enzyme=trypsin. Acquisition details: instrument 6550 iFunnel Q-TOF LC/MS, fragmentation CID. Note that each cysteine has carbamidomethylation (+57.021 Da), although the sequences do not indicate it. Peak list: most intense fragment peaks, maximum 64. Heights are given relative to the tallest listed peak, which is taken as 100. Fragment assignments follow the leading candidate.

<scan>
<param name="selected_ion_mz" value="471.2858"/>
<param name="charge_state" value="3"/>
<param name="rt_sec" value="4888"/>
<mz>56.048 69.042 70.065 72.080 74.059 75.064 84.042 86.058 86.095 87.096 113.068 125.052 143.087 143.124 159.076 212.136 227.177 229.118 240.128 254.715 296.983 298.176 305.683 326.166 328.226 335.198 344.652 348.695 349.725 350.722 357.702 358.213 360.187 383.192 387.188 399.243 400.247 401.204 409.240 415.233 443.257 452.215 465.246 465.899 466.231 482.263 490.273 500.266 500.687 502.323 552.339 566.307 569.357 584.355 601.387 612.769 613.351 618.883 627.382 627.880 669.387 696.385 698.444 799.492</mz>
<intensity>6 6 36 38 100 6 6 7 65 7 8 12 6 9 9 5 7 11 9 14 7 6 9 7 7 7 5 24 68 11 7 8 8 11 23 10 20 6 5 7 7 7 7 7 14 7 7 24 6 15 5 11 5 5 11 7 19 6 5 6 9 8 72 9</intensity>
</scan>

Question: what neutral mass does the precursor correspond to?
Mass (neutral) 1410.836 Da, computed as (m/z − 1.00728) × 3.

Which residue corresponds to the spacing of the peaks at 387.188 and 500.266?
Here the gap is 113.078, a match for leucine or isoleucine (L/I) with its residue mass of 113.084.

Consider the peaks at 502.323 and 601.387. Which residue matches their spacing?
Taking the difference yields 99.064, in agreement with valine (V), residue mass 99.068.

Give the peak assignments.
imm. P = 70.065 | imm. V = 72.080 | y1++ = 74.059 | imm. L/I = 86.095 | b2 = 159.076 | int. VE = 229.118 | b3-H2O = 240.128 | int. TPV = 298.176 | int. PVE = 326.166 | y6++ = 349.725 | b4 = 387.188 | y7++ = 400.247 | b5-H2O = 482.263 | b5 = 500.266 | y4 = 502.323 | int. PVELI = 552.339 | y5-NH3 = 584.355 | y5 = 601.387 | b6 = 613.351 | y11-NH3++ = 618.883 | y11++ = 627.382 | y11++ M+1 = 627.880 | y12-NH3++ = 669.387 | b7-H2O = 696.385 | y6 = 698.444 | y7 = 799.492

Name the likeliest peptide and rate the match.
GTVEIITPVELIK
Certainty: 0.99

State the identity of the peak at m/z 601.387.
The m/z 601.387 peak is y5, meaning the last 5 residues (VELIK), charge 1+.